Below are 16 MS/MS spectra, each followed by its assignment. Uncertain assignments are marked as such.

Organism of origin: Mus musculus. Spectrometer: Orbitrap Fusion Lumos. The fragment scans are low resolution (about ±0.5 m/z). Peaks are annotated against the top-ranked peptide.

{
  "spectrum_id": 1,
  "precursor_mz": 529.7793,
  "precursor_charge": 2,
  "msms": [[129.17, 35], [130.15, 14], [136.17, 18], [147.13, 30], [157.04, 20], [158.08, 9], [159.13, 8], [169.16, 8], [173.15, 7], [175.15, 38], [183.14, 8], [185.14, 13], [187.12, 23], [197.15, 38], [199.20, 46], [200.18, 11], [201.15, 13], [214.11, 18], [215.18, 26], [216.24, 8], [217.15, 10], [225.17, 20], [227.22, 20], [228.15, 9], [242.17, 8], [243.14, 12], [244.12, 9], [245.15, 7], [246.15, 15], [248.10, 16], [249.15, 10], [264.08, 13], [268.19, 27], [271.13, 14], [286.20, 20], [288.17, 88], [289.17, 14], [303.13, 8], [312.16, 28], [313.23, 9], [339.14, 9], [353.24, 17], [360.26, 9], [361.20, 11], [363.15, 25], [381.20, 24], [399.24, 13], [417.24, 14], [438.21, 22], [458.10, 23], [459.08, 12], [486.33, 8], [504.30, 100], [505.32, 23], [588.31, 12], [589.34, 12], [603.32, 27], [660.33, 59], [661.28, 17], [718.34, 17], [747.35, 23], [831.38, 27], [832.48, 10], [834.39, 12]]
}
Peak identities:
175.15  y_1+
197.15  a_2+
225.17  b_2+
271.13  y_2-NH3+
288.17  y_2+
312.16  b_3+
381.20  b_4-H2O+
399.24  b_4+ or y_3-H2O+
417.24  y_3+
438.21  b_5-H2O+
504.30  y_4+
505.32  y_4+ iso1
603.32  y_5+
660.33  y_6+
661.28  y_6+ iso1
747.35  y_7+
834.39  y_8+
Best hit: (-nh3)-QLSSGVSEIR
Probability correct: 0.99
Molecular formula: C44H75N13O17 | Calculated monoisotopic mass: 1057.5404 Da | Cleavages seen: 8 of 9 | Order not shown by the fragments: Q1-L2

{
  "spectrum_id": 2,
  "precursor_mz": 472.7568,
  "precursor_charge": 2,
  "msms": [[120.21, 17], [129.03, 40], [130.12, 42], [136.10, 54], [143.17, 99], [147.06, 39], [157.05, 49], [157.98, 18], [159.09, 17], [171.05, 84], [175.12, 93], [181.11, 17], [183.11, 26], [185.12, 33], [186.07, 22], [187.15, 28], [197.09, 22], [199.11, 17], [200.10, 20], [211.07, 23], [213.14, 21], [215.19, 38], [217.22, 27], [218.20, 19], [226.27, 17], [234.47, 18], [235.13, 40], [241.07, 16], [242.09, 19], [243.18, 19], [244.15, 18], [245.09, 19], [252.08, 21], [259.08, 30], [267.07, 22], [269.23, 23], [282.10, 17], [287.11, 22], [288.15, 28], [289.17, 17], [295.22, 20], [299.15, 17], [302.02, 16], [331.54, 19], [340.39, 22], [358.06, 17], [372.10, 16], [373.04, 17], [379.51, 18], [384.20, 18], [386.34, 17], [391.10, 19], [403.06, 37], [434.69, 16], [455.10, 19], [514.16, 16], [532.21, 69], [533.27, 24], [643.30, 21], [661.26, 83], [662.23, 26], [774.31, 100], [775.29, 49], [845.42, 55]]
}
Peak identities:
143.17  a_2+
157.05  y_1-H2O+
171.05  b_2+
175.12  y_1+
287.11  y_2-NH3+
403.06  y_3+
532.21  y_4+
533.27  y_4+ iso1
643.30  y_5-H2O+
661.26  y_5+
662.23  y_5+ iso1
774.31  y_6+
775.29  y_6+ iso1
845.42  y_7+
Best hit: VALEEVER
Probability correct: 0.90
Molecular formula: C40H69N11O15 | Calculated monoisotopic mass: 943.4975 Da | Cleavages seen: 6 of 7 | Order not shown by the fragments: V6-E7

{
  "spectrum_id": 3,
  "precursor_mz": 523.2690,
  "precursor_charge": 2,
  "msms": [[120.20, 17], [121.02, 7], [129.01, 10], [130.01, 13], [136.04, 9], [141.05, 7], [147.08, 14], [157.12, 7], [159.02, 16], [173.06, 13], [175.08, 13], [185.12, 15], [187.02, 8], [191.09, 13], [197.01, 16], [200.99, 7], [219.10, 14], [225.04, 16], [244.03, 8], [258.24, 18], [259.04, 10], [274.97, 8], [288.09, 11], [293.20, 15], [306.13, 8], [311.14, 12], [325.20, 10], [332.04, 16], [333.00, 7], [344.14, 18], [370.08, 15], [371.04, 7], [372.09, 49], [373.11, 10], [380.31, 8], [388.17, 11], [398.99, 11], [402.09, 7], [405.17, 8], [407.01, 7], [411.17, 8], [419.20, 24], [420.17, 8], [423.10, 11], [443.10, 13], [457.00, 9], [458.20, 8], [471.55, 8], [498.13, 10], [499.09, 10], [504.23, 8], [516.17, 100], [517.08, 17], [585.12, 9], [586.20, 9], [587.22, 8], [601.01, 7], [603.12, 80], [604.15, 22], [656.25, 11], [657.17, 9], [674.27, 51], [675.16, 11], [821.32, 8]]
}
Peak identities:
129.01  y_1-H2O+
130.01  y_1-NH3+
147.08  y_1+
197.01  a_2+
225.04  b_2+
274.97  y_2+
332.04  y_3+
344.14  a_3+
372.09  b_3+
373.11  b_3+ iso1
411.17  y_8++
419.20  y_4+
420.17  y_4+ iso1
443.10  b_4+
516.17  y_5+
517.08  y_5+ iso1
603.12  y_6+
604.15  y_6+ iso1
656.25  y_7-H2O+
674.27  y_7+
675.16  y_7+ iso1
821.32  y_8+
Best hit: (-nh3)-QLFASPSGQK
Probability correct: 0.99
Molecular formula: C47H72N12O15 | Calculated monoisotopic mass: 1044.5240 Da | Cleavages seen: 8 of 9 | Order not shown by the fragments: Q1-L2

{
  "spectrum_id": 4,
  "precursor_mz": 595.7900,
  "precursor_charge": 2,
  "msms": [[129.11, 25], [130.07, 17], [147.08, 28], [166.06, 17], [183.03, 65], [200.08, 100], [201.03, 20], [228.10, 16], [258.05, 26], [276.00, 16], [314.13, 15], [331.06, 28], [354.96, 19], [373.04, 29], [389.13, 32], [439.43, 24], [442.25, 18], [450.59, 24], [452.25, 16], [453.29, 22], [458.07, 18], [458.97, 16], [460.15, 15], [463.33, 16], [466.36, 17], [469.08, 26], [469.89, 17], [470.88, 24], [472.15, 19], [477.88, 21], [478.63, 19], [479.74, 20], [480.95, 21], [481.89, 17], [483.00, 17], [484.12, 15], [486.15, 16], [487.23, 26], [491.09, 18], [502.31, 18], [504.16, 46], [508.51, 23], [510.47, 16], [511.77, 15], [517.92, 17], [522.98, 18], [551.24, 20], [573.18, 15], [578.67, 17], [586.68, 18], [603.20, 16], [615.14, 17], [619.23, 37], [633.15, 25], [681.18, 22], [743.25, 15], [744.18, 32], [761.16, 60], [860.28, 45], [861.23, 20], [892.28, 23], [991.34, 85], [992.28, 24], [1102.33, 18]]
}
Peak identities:
147.08  y_1+
183.03  b_2-NH3+
200.08  b_2+
258.05  y_2-H2O+
276.00  y_2+
314.13  b_3-NH3+
331.06  b_3+
389.13  y_3+
486.15  y_4-H2O+
487.23  y_4-NH3+ or y_8-H2O++
504.16  y_4+
586.68  parent-H2O++
633.15  y_5+
743.25  y_6-H2O+
761.16  y_6+
860.28  y_7+
861.23  y_7+ iso1
991.34  y_8+
992.28  y_8+ iso1
Best hit: AQMVQEDLEK
Probability correct: 0.90
Molecular formula: C49H83N13O19S | Calculated monoisotopic mass: 1189.5649 Da | Cleavages seen: 8 of 9 | Order not shown by the fragments: A1-Q2

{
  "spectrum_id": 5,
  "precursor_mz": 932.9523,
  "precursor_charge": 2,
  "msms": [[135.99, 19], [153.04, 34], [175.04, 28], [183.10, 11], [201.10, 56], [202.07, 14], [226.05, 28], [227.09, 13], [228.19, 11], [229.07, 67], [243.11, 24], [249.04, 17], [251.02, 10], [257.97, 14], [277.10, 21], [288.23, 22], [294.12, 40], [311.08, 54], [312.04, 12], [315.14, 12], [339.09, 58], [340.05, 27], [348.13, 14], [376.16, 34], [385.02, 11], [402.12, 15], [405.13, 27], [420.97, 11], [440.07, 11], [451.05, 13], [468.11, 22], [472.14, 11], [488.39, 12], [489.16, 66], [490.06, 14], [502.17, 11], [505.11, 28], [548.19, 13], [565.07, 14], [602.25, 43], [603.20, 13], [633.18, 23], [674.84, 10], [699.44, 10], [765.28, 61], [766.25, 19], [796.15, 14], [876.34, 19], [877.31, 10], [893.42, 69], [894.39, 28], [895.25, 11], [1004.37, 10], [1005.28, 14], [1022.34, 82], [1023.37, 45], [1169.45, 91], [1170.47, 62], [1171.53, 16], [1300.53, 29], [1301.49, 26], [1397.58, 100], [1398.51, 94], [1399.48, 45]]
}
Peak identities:
135.99  Y immonium
175.04  y_1+
226.05  b_2+
288.23  y_2+
311.08  a_3+
339.09  b_3+
385.02  y_3-NH3+
402.12  y_3+
440.07  a_4+
451.05  b_4-NH3+
468.11  b_4+
472.14  y_4-NH3+
489.16  y_4+
490.06  y_4+ iso1
548.19  b_5-NH3+
565.07  b_5+
602.25  y_5+
603.20  y_5+ iso1
699.44  y_11++
765.28  y_6+
766.25  y_6+ iso1
876.34  y_7-NH3+
877.31  y_7-NH3+ iso1
893.42  y_7+
894.39  y_7+ iso1
1004.37  y_8-H2O+
1022.34  y_8+
1023.37  y_8+ iso1
1169.45  y_9+
1170.47  y_9+ iso1
1300.53  y_10+
1301.49  y_10+ iso1
1397.58  y_11+
1398.51  y_11+ iso1
Best hit: (pyro)-QNLEPMFEQYISNLR
Probability correct: 0.99
Molecular formula: C83H125N21O26S | Calculated monoisotopic mass: 1863.8825 Da | Cleavages seen: 13 of 14 | Order not shown by the fragments: Q1-N2

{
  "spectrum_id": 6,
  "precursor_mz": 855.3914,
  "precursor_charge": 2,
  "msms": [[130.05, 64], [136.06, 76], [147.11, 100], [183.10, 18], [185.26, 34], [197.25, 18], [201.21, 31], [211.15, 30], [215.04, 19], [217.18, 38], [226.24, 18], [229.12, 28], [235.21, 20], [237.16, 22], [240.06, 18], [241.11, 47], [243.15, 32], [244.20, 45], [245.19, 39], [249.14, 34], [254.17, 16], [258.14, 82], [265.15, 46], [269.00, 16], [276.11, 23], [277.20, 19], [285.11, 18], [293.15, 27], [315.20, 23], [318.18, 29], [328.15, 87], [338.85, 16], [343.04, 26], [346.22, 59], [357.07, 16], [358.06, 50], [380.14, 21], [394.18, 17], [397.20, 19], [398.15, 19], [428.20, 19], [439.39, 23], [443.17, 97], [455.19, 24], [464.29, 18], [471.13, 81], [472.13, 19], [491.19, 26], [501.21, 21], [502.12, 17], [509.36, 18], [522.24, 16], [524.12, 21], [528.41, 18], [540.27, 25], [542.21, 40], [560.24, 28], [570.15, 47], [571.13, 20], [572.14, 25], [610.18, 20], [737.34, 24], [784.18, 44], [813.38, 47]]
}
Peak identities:
136.06  Y immonium
147.11  y_1+
215.04  a_2+
243.15  b_2+
276.11  y_2+
358.06  b_3+
471.13  b_4+
472.13  b_4+ iso1
522.24  y_4-H2O+
540.27  y_4+
570.15  b_5+
571.13  b_5+ iso1
784.18  y_6+
813.38  b_7+
Best hit: (pyro)-QMDLVNEIPFTYEQ
Probability correct: 0.99
Molecular formula: C77H112N16O26S | Calculated monoisotopic mass: 1708.7654 Da | Cleavages seen: 9 of 13 | Order not shown by the fragments: Q1-M2, N6-E7, P9-F10, T11-Y12

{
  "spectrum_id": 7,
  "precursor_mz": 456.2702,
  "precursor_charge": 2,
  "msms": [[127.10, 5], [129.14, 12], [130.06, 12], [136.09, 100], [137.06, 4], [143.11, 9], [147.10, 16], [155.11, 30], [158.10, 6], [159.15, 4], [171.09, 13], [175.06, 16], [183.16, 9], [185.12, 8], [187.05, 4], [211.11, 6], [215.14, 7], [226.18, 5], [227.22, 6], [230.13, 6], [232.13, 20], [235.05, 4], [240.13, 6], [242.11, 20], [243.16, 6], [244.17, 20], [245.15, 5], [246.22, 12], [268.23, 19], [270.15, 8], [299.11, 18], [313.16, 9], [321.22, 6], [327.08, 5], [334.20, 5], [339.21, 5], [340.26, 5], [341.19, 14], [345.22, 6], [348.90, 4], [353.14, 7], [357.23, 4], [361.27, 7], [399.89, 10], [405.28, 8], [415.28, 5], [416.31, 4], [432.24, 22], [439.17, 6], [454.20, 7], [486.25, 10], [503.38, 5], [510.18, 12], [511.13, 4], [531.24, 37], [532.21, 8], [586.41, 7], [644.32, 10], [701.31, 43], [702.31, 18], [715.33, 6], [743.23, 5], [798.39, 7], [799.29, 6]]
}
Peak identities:
158.10  y_1-NH3+
175.06  y_1+
183.16  a_2+
211.11  b_2+
215.14  y_2-NH3+
232.13  y_2+
240.13  a_3+
268.23  b_3+
345.22  y_3+
399.89  y_7++
644.32  y_5+
701.31  y_6+
702.31  y_6+ iso1
798.39  y_7+
Best hit: LPGEK(ac)LGR
Probability correct: 0.99
Molecular formula: C40H70N12O12 | Calculated monoisotopic mass: 910.5236 Da | Cleavages seen: 6 of 7 | Order not shown by the fragments: E4-K5

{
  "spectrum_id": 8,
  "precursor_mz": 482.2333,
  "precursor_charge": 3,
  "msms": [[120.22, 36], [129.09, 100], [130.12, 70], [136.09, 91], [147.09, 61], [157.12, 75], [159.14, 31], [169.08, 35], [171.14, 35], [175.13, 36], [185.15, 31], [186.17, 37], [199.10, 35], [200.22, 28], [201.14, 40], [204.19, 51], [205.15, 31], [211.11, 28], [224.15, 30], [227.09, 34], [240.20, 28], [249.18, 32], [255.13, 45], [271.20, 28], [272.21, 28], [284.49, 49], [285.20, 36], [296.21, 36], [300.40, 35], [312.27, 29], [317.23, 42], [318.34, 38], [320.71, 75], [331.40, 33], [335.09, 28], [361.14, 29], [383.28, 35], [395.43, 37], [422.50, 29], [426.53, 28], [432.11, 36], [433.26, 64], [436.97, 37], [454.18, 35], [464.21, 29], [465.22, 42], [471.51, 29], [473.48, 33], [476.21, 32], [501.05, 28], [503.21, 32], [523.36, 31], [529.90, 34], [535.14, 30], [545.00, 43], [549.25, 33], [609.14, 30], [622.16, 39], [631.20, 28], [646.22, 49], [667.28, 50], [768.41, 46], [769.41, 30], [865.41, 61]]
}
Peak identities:
129.09  y_1-H2O+
147.09  y_1+
240.20  b_2+
285.20  y_2-H2O+
433.26  y_8++
622.16  y_5+
667.28  y_13++
865.41  y_8+
Best hit: (-nh3)-QKPATAGEGESCRK
Probability correct: 0.95
Molecular formula: C58H97N19O22S | Calculated monoisotopic mass: 1443.6776 Da | Cleavages seen: 5 of 13 | Order not shown by the fragments: P3-A6, G7-G9, E10-R13

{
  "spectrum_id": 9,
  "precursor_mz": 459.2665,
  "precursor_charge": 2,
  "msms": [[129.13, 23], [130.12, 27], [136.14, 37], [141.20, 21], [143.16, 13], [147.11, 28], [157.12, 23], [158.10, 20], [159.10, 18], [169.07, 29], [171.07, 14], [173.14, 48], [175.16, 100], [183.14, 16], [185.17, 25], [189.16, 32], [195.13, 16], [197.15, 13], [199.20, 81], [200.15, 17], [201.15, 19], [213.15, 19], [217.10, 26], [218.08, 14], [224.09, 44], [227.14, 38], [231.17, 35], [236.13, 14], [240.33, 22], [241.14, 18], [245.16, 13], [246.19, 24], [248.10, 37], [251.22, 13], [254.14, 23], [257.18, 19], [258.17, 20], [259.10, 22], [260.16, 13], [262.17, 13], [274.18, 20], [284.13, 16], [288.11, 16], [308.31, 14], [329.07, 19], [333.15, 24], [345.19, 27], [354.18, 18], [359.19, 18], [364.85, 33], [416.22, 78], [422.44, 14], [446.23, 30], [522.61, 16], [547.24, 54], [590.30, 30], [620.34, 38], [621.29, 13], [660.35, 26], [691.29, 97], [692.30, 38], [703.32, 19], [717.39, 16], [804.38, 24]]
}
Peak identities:
175.16  y_1+
199.20  a_2+
227.14  b_2+
274.18  y_2+
284.13  b_3+
547.24  y_4+
691.29  y_6+
692.30  y_6+ iso1
804.38  y_7+
Best hit: ILGSC(cam)LVR
Probability correct: 0.99
Molecular formula: C39H72N12O11S | Calculated monoisotopic mass: 916.5164 Da | Cleavages seen: 6 of 7 | Order not shown by the fragments: C5-L6

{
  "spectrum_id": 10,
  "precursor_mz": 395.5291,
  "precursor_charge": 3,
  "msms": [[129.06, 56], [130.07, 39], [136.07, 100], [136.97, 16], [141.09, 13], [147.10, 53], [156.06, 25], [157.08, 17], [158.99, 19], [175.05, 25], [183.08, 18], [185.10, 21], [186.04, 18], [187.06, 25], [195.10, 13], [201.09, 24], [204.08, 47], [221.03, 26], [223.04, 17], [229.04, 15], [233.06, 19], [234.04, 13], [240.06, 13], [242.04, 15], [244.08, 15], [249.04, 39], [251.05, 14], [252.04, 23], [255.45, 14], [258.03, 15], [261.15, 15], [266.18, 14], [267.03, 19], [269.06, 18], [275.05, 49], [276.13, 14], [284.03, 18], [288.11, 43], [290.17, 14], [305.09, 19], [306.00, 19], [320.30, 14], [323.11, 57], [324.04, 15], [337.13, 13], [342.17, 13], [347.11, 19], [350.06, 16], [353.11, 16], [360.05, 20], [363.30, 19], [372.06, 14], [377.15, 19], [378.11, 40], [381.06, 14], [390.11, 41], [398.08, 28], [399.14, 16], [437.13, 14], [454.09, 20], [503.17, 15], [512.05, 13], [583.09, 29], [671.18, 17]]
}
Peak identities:
129.06  y_1-H2O+
147.10  y_1+
187.06  y_2-NH3+
204.08  y_2+
252.04  y_5++
258.03  y_3-NH3+
275.05  y_3+
305.09  b_3-H2O+
323.11  b_3+
390.11  y_4+
398.08  b_7++
454.09  b_4+
503.17  y_5+
583.09  b_5+
Best hit: ANHMEVLDAGK
Probability correct: 0.85
Molecular formula: C49H81N15O17S | Calculated monoisotopic mass: 1183.5656 Da | Cleavages seen: 8 of 10 | Order not shown by the fragments: A1-H3

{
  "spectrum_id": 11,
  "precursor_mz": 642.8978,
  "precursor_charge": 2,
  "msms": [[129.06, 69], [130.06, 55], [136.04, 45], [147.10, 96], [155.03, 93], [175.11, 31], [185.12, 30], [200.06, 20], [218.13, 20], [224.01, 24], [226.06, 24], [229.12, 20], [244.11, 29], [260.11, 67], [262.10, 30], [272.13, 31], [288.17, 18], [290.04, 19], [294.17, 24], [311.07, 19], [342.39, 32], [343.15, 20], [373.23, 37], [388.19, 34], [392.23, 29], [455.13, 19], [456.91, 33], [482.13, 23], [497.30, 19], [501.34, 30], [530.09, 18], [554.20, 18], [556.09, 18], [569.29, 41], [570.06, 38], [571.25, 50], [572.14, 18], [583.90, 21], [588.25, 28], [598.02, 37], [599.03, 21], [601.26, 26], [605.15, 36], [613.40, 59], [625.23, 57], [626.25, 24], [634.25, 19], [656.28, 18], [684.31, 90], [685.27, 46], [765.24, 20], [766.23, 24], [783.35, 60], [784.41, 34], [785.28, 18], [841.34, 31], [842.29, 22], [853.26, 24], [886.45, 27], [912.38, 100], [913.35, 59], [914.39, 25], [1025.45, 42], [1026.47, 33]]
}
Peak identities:
129.06  y_1-H2O+
147.10  y_1+
226.06  b_2-H2O+
244.11  b_2+
260.11  y_2+
373.23  y_3+
388.19  b_4+
456.91  b_8++
501.34  y_4+ or b_5+
912.38  b_8+
913.35  b_8+ iso1
1025.45  b_9+
1026.47  b_9+ iso1
Best hit: KDSGLIK(ac)QIIK
Probability correct: 0.99
Molecular formula: C58H105N15O17 | Calculated monoisotopic mass: 1283.7813 Da | Cleavages seen: 5 of 10 | Order not shown by the fragments: K1-D2, S3-G4, L5-Q8

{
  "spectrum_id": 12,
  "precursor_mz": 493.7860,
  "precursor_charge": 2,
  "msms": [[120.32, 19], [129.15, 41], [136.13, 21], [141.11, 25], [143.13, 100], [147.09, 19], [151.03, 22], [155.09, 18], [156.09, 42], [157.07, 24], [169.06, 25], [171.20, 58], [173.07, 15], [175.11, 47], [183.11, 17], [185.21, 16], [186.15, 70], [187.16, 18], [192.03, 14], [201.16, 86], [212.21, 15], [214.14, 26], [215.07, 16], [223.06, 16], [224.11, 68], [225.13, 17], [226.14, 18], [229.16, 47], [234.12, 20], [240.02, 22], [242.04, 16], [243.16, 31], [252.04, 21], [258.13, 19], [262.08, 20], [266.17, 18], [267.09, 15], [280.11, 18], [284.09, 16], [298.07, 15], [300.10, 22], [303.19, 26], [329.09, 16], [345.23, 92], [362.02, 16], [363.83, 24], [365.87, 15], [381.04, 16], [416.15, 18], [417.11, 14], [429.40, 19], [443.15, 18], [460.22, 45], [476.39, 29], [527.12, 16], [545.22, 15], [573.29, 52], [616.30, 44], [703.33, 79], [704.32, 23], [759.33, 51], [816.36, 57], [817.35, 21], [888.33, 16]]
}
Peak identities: no ion series assigned
Best hit: unassigned

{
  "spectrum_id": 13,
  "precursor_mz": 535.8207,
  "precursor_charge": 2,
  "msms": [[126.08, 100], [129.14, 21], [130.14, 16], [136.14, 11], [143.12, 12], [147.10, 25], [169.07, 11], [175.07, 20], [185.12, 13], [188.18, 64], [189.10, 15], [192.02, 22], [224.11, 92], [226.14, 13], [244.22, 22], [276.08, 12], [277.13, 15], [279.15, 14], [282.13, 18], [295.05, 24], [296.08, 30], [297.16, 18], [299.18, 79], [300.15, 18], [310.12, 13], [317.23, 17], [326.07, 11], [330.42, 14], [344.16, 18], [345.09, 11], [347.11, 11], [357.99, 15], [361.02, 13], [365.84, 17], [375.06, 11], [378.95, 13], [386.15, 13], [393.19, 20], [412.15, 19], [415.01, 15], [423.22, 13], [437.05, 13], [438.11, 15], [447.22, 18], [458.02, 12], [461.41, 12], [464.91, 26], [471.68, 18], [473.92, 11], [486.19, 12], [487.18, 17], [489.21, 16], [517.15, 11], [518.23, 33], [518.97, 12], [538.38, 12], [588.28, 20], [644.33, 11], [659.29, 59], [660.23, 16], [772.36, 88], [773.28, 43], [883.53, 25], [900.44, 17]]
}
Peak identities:
143.12  a_1+
175.07  y_1+
244.22  y_4++
282.13  b_2-NH3+
299.18  b_2+
317.23  y_3+
412.15  b_3+
487.18  y_4+
588.28  y_5+
659.29  y_6+
660.23  y_6+ iso1
772.36  y_7+
773.28  y_7+ iso1
900.44  y_8+
Best hit: K(ac)QLATK(ac)AAR
Probability correct: 0.99
Molecular formula: C46H83N15O14 | Calculated monoisotopic mass: 1069.6244 Da | Cleavages seen: 7 of 8 | Order not shown by the fragments: none

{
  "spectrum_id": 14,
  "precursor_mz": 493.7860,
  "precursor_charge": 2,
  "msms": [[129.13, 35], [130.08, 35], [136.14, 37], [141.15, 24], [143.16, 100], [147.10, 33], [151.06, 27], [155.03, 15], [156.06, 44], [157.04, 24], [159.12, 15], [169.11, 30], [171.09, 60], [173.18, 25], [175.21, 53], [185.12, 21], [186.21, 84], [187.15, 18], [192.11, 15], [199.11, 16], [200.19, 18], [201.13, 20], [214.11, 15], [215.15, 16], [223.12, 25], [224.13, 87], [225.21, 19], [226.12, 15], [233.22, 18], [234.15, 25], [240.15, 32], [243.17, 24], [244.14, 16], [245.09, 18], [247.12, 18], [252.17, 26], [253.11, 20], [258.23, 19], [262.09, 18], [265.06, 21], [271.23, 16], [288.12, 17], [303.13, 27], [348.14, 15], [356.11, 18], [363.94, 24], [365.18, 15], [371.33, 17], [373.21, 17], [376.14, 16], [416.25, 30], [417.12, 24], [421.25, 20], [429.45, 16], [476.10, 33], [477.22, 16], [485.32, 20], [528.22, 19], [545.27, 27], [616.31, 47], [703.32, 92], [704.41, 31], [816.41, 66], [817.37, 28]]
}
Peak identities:
156.06  b_1+
175.21  y_1+
303.13  y_2+
371.33  b_3+
416.25  y_7++
528.22  y_4-NH3+
545.27  y_4+
616.31  y_5+
703.32  y_6+
704.41  y_6+ iso1
Best hit: (ac)-IKSALEQR
Probability correct: 0.90
Molecular formula: C42H75N13O14 | Calculated monoisotopic mass: 985.5556 Da | Cleavages seen: 6 of 7 | Order not shown by the fragments: L5-E6

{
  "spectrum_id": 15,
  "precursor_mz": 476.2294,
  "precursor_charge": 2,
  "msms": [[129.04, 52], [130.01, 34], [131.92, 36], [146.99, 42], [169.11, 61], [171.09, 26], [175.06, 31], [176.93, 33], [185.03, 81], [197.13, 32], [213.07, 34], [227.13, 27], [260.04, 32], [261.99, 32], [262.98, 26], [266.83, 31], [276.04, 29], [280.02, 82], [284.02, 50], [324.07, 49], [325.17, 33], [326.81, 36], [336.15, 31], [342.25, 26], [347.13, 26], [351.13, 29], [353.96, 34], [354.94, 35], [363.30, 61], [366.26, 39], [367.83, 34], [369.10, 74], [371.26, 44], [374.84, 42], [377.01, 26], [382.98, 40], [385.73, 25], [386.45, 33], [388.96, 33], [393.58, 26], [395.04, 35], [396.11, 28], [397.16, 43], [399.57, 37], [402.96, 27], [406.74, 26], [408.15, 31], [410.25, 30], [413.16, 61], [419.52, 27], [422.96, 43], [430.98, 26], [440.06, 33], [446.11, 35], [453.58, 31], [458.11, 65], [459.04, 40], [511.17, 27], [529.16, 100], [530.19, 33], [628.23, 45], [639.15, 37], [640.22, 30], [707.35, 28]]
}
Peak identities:
129.04  y_1-H2O+
146.99  y_1+
284.02  y_2+
324.07  b_3+
363.30  y_7++
458.11  y_4+
511.17  y_5-H2O+
529.16  y_5+
530.19  y_5+ iso1
628.23  y_6+
707.35  y_7-H2O+
Best hit: (-nh3)-QDPVASSHK
Probability correct: 0.99
Molecular formula: C40H62N12O15 | Calculated monoisotopic mass: 950.4458 Da | Cleavages seen: 6 of 8 | Order not shown by the fragments: Q1-D2

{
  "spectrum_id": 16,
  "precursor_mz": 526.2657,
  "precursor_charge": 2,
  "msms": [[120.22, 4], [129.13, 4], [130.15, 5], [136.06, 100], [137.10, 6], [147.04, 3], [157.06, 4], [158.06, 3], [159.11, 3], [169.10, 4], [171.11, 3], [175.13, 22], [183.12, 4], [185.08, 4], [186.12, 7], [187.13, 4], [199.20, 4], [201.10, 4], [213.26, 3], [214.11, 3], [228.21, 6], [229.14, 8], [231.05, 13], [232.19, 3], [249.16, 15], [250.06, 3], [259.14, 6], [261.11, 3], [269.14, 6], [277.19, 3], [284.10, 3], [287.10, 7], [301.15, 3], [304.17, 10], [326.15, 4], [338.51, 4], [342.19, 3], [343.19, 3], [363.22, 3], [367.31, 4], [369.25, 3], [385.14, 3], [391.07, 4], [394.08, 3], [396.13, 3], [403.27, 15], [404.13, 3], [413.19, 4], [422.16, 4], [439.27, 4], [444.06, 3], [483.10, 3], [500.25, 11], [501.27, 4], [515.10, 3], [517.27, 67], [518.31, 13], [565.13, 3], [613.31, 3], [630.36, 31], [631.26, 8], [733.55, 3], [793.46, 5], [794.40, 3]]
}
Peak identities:
136.06  Y immonium
175.13  y_1+
231.05  a_2+
259.14  b_2+
287.10  y_2-NH3+
304.17  y_2+
403.27  y_3+
422.16  b_3+
500.25  y_4-NH3+
501.27  y_4-NH3+ iso1
613.31  y_5-NH3+
630.36  y_5+
793.46  y_6+
794.40  y_6+ iso1
Best hit: (-nh3)-QFYINVER
Probability correct: 0.99
Molecular formula: C49H70N12O14 | Calculated monoisotopic mass: 1050.5134 Da | Cleavages seen: 5 of 7 | Order not shown by the fragments: Q1-F2, I4-N5